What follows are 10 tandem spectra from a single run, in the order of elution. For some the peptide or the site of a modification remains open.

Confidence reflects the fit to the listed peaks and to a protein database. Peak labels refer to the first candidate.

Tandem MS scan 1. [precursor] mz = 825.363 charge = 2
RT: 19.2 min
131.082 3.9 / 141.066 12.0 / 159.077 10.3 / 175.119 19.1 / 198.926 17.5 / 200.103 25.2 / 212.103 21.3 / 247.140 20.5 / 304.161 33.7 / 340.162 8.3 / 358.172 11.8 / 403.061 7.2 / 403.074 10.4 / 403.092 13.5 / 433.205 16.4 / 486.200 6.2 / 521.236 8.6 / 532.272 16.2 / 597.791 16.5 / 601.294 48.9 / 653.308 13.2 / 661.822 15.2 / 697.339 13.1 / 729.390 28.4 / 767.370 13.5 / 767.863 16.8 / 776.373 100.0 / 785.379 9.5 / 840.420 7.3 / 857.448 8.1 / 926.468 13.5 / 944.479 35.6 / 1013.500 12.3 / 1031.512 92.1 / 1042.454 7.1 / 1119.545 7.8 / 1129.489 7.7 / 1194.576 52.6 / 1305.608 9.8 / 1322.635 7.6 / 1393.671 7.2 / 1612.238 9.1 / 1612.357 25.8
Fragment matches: 175.119 -> y1 | 304.161 -> y2 | 433.205 -> y3 | 532.272 -> y4 | 1042.454 -> y8 | 1129.489 -> y9 | 159.077 -> b2 | 358.172 -> b4 | 521.236 -> b5 | 601.294 -> y5-H3PO4 | 729.390 -> y6-H3PO4 | 857.448 -> y7-H3PO4 | 944.479 -> y8-H3PO4 | 1031.512 -> y9-H3PO4 | 1194.576 -> y10-H3PO4 | 597.791 -> y10-H3PO4^2 | 1322.635 -> y11-H3PO4 | 661.822 -> y11-H3PO4^2 | 1393.671 -> y12-H3PO4 | 697.339 -> y12-H3PO4^2 | 141.066 -> b2-H2O | 212.103 -> b3-H2O | 340.162 -> b4-H2O | 1119.545 -> b11-H3PO4 | 131.082 -> a2 | 776.373 -> parent-H3PO4^2 | 200.103 -> int. AQ
Best candidate: GTAQYSSQKS[Phospho]VEER (confidence 0.99)
Intensity explained: 75%; Protein: Plakophilin-2 (PKP2, Q99959); Stretches of unproven order: G1-T2, A3-Q4, S7-S10

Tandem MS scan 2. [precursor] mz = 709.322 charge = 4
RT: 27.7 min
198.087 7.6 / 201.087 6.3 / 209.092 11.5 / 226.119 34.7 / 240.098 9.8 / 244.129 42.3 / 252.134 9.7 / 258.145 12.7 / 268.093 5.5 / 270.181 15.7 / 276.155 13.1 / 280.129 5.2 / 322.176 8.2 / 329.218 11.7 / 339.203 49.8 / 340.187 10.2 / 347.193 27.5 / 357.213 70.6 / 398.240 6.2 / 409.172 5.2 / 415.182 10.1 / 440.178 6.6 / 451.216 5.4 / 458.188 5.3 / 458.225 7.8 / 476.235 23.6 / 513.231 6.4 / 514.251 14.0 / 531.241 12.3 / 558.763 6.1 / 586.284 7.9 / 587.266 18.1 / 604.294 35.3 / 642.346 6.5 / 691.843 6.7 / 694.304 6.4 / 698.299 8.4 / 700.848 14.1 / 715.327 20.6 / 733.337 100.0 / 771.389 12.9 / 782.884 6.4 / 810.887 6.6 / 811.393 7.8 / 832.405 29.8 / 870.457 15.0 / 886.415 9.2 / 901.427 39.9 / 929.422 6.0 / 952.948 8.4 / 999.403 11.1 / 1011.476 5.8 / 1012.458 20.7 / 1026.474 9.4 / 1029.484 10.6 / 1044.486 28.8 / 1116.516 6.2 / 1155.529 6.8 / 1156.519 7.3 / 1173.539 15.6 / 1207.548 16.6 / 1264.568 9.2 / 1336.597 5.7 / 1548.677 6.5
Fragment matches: 276.155 -> y2 | 347.193 -> y3 | 476.235 -> y4 | 604.294 -> y5 | 733.337 -> y6 | 832.405 -> y7 | 999.403 -> y8 | 244.129 -> b2 | 357.213 -> b3 | 642.346 -> b6 | 771.389 -> b7 | 870.457 -> b8 | 700.848 -> b13^2 | 810.887 -> b15^2 | 258.145 -> y2-H2O | 458.225 -> y4-H2O | 586.284 -> y5-H2O | 587.266 -> y5-NH3 | 715.327 -> y6-H2O | 901.427 -> y8-H3PO4 | 451.216 -> y8-H3PO4^2 | 1029.484 -> y9-H3PO4 | 1116.516 -> y10-H3PO4 | 558.763 -> y10-H3PO4^2 | 1173.539 -> y11-H3PO4 | 1336.597 -> y12-H3PO4 | 226.119 -> b2-H2O | 339.203 -> b3-H2O | 340.187 -> b3-NH3 | 691.843 -> b13-H2O^2 | 952.948 -> b18-H3PO4^2 | 329.218 -> a3 | 201.087 -> int. EA | 415.182 -> int. PSTE | 458.188 -> int. EQEA | 514.251 -> int. PSTEV | 811.393 -> b15^2 M+1
Best candidate: DKLPSTEVKEDSAYGSQS[Phospho]VEQEAEK (confidence 0.98)
Intensity explained: 74%; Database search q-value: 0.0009; Protein: Isoform 4 of Nuclear factor NF-kappa-B p100 subunit (NFKB2, Q00653-4); Stretches of unproven order: D1-K2, P4-T6, K9-A13, Y14-G15, S16-Q17, E24-K25

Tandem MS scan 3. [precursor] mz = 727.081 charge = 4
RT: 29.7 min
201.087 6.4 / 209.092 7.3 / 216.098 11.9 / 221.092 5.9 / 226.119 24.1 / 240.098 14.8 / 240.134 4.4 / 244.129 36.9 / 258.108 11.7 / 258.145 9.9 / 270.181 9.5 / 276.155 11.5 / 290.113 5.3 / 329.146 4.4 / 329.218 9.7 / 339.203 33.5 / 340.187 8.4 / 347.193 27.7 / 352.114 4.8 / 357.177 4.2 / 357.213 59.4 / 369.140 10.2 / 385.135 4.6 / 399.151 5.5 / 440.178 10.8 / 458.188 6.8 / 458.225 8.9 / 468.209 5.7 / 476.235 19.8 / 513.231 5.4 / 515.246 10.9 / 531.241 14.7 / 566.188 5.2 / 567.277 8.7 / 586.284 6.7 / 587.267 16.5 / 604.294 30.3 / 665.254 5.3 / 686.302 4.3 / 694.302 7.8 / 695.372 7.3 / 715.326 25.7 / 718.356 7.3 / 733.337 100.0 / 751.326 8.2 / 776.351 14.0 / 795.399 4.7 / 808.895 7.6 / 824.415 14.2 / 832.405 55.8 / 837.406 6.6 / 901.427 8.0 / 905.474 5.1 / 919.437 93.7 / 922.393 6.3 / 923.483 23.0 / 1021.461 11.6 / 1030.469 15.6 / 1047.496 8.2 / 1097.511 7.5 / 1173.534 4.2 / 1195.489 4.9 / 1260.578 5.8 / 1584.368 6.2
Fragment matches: 276.155 -> y2 | 347.193 -> y3 | 476.235 -> y4 | 604.294 -> y5 | 733.337 -> y6 | 832.405 -> y7 | 919.437 -> y8 | 1047.496 -> y9 | 244.129 -> b2 | 357.213 -> b3 | 922.393 -> b8 | 1021.461 -> b9 | 776.351 -> b14^2 | 258.145 -> y2-H2O | 458.225 -> y4-H2O | 586.284 -> y5-H2O | 587.267 -> y5-NH3 | 715.326 -> y6-H2O | 901.427 -> y8-H2O | 1030.469 -> y9-NH3 | 515.246 -> y9-H2O^2 | 1173.534 -> y11-H2O | 226.119 -> b2-H2O | 339.203 -> b3-H2O | 340.187 -> b3-NH3 | 695.372 -> b7-H3PO4 | 824.415 -> b8-H3PO4 | 923.483 -> b9-H3PO4 | 1260.578 -> b11-H2O | 808.895 -> b15-H3PO4^2 | 837.406 -> b16-H3PO4^2 | 329.218 -> a3 | 201.087 -> int. AE | 216.098 -> int. SQ | 221.092 -> int. YG | 240.098 -> int. EQ-H2O | 258.108 -> int. EQ | 329.146 -> int. QEA | 357.177 -> int. VEQ | 458.188 -> int. EQEA | 566.188 -> int. PS[Phospho]TAE | 665.254 -> int. PS[Phospho]TAEV
Best candidate: DKLPS[Phospho]TAEVKEDSAYGSQSVEQEAEK (confidence 0.55); alternatively DKLPST[Phospho]AEVKEDSAYGSQSVEQEAEK (confidence 0.45)
The doubt is over which residue is modified.
Protein: Nuclear factor NF-kappa-B p100 subunit (NFKB2, Q00653)

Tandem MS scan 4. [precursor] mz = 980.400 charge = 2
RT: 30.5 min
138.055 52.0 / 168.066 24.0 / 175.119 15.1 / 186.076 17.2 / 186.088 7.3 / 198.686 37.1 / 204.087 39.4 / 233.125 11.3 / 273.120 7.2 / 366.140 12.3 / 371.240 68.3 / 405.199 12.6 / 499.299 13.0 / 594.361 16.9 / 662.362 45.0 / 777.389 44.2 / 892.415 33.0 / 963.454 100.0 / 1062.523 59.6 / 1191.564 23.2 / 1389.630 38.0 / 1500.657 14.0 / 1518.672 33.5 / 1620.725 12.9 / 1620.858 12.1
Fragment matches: 175.119 -> y1 | 371.240 -> y3 | 499.299 -> y4 | 662.362 -> y5 | 777.389 -> y6 | 892.415 -> y7 | 963.454 -> y8 | 1062.523 -> y9 | 1191.564 -> y10 | 1389.630 -> y12-H3PO4 | 1518.672 -> y13-H3PO4 | 186.088 -> int. GQ | 273.120 -> int. SGQ
Best candidate: ASGQES[Phospho]EEVADDYQPVR (confidence 0.99)
Intensity explained: 65%; Protein: E3 ubiquitin-protein ligase RNF168 (RNF168, Q8IYW5); Stretches of unproven order: A1-E7, P15-V16

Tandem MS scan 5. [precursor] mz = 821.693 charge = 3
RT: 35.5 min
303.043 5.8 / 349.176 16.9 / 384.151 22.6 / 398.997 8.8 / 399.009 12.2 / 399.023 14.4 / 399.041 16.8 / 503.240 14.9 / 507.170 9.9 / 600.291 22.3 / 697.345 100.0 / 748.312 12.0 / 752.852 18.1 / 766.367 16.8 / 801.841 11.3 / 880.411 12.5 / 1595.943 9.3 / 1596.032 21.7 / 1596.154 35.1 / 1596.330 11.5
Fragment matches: 503.240 -> y4 | 600.291 -> y5 | 697.345 -> y6 | 349.176 -> y6^2 | 801.841 -> y14^2 | 507.170 -> b4 | 748.312 -> b6 | 766.367 -> y7-H3PO4 | 880.411 -> y8-H3PO4 | 752.852 -> y14-H3PO4^2 | 384.151 -> int. PNGD
Best candidate: AM[Oxidation]QC[Carbamidomethyl]IQIPNGDLQNS[Phospho]PPPAC[Carbamidomethyl]R (confidence 0.90)
Intensity explained: 65%; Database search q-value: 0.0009; Protein: StAR-related lipid transfer protein 13 (STARD13, Q9Y3M8); Stretches of unproven order: A1-C4, I5-Q6, P8-S15, P18-R21

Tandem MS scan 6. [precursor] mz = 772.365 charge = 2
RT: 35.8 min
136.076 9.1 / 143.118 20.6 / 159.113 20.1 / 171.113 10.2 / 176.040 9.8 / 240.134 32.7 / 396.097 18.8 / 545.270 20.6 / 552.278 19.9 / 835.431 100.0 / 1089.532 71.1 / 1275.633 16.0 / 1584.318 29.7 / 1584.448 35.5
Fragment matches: 552.278 -> y4 | 835.431 -> y7 | 171.113 -> b2 | 1089.532 -> y10-H3PO4 | 545.270 -> y10-H3PO4^2 | 1275.633 -> y12-H3PO4 | 240.134 -> b3-H2O | 143.118 -> a2
Best candidate: AVSVGS[Phospho]QPSVFTER (confidence 0.90)
Intensity explained: 70%; Protein: Tyrosine-protein phosphatase non-receptor type 21 (PTPN21, Q16825); Stretches of unproven order: A1-V2, S3-Q7, P8-V10, F11-R14

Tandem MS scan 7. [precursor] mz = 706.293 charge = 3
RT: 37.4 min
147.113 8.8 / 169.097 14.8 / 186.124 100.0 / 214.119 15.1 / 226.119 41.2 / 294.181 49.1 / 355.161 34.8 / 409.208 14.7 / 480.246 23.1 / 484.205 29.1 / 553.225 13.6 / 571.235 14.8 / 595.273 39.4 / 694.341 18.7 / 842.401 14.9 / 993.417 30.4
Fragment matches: 147.113 -> y1 | 294.181 -> y2 | 409.208 -> y3 | 480.246 -> y4 | 595.273 -> y5 | 694.341 -> y6 | 214.119 -> b2 | 993.417 -> y9-H3PO4 | 186.124 -> a2 | 226.119 -> int. PQ | 355.161 -> int. PQE | 484.205 -> int. PQEE | 571.235 -> int. PQEES
Best candidate: NVPQEESLEDS[Phospho]DVDADFK (confidence 0.75); alternatively NVPQEES[Phospho]LEDSDVDADFK (confidence 0.15)
The doubt is over which residue is modified.
Protein: Importin subunit alpha-4 (KPNA3, O00505)

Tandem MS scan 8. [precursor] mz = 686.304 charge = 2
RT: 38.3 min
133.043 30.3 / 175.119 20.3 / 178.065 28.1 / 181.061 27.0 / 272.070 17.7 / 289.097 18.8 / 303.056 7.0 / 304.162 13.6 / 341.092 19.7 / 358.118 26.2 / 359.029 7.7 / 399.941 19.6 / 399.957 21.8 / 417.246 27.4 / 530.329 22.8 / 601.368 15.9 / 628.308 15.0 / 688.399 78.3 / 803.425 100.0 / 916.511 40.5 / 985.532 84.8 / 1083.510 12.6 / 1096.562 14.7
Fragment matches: 175.119 -> y1 | 304.162 -> y2 | 417.246 -> y3 | 530.329 -> y4 | 601.368 -> y5 | 688.399 -> y6 | 803.425 -> y7 | 916.511 -> y8 | 1083.510 -> y9 | 289.097 -> b2 | 985.532 -> y9-H3PO4 | 272.070 -> b2-NH3 | 358.118 -> b3-H3PO4 | 133.043 -> a1
Best candidate: C[Carbamidomethyl]QS[Phospho]LDSALLER (confidence 0.99)
Intensity explained: 76%; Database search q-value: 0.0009; Protein: Mitogen-activated protein kinase kinase kinase 8 (MAP3K8, P41279); Stretches of unproven order: C1-Q2

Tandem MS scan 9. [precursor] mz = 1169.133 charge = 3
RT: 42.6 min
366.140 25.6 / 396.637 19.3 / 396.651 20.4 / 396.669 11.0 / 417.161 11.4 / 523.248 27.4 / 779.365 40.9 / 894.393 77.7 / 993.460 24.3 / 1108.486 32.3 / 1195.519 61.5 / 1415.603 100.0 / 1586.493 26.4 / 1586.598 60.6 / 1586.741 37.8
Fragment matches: 523.248 -> y5 | 779.365 -> y7 | 894.393 -> y8 | 993.460 -> y9 | 1108.486 -> y10 | 1195.519 -> y11 | 1415.603 -> y13 | 417.161 -> b4
Best candidate: ATEDFLGSSSGYSSEDDY[Phospho]VGYSDVDQQSSSSR (confidence 0.20); alternatively ATEDFLGSSSGY[Phospho]SSEDDYVGYSDVDQQSSSSR (confidence 0.15); alternatively ATEDFLGS[Phospho]SSGYSSEDDYVGYSDVDQQSSSSR (confidence 0.10); alternatively ATEDFLGSS[Phospho]SGYSSEDDYVGYSDVDQQSSSSR (confidence 0.10); alternatively another sequence or form (confidence 0.45)
The doubt is over which residue is modified.

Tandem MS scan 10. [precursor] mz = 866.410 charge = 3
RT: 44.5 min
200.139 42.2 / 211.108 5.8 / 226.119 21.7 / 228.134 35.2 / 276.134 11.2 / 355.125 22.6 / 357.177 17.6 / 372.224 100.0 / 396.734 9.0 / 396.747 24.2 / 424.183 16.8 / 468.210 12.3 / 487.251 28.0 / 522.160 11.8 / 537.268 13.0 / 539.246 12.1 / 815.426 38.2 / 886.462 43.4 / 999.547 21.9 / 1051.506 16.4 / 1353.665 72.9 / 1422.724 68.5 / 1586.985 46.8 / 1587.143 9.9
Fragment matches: 372.224 -> y3 | 487.251 -> y4 | 815.426 -> y7 | 886.462 -> y8 | 999.547 -> y9 | 228.134 -> b2 | 357.177 -> b3 | 1422.724 -> y13-H3PO4 | 211.108 -> b2-NH3 | 200.139 -> a2 | 226.119 -> int. PQ | 276.134 -> int. FQ | 522.160 -> int. PS[Phospho]QE
Best candidate: NLESSTGFQIPS[Phospho]QELASQIDPQK (confidence 0.85); alternatively another sequence or form (confidence 0.15)
Intensity explained: 63%; Protein: Zinc finger protein 281 (ZNF281, Q9Y2X9); Stretches of unproven order: N1-L2, S4-E14, S17-I19, P21-K23

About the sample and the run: Species sampled: Homo sapiens. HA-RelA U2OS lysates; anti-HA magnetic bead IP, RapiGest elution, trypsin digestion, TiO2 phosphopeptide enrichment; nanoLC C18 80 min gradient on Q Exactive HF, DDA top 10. Recorded for this sample: strain: U2OS; material: cells; genotype: stable HA-RelA expression; treatment: etoposide; dose: 50 µM; time: 60 min; medium: DMEM with 10% FBS; extract: anti-HA RelA immunoprecipitation, TiO2 phosphopeptide enrichment. Digestion: trypsin. The peptide ions were fragmented by HCD; the mass spectrometer was Q Exactive HF.